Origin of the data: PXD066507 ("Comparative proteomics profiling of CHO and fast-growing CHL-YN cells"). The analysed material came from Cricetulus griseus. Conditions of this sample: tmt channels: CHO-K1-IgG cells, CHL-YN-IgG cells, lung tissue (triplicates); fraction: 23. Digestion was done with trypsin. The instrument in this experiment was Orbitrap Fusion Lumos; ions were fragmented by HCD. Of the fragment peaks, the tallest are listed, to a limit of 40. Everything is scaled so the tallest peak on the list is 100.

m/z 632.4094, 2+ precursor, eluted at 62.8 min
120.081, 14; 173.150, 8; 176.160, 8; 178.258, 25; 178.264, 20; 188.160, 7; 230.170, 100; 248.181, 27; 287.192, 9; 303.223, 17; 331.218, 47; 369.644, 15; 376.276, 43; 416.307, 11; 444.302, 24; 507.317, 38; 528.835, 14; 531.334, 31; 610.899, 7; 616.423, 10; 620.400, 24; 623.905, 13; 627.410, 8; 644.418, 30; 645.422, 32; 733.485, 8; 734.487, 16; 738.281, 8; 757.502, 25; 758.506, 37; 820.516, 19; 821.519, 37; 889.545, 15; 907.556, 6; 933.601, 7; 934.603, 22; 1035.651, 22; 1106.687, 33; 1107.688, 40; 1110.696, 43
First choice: (tmt)-TISLIMK(tmt)
Probability correct: 99%
Other possibilities: none found
PTMs: a TMT 6/10/11-plex tag on the N-terminus and a TMT 6/10/11-plex tag on K7
Molecular formula: C52[13C]8H108N10[15N]2O14S
Error: +0.4 ppm
Cleavages seen: 6 of 6
Fragment ions:
230.170 → cleaved tag
331.218 → b1
376.276 → y1
507.317 → y2
531.334 → b3
644.418 → b4
757.502 → b5
620.400 → y3
444.302 → b2
820.516 → y5
303.223 → a1
416.307 → a2
616.423 → a4
733.485 → y4
933.601 → y6